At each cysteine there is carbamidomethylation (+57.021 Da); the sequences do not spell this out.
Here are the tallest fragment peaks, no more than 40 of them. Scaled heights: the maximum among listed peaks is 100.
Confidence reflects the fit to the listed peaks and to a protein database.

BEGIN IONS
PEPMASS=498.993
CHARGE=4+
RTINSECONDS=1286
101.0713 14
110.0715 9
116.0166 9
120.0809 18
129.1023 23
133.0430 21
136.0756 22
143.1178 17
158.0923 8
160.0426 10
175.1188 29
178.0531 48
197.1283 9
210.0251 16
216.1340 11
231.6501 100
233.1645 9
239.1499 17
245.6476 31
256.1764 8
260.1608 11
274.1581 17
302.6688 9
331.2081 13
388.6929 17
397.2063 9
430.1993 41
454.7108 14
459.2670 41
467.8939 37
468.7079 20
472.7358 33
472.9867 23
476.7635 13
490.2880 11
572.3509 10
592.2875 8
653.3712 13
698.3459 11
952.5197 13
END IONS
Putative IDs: not identified

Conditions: The sample was prepared from Macrostomum lignano. The sample: strain: DV1; material: adhesive footprints. Digestion was done with trypsin. MS instrument: Q Exactive | fragmentation: HCD.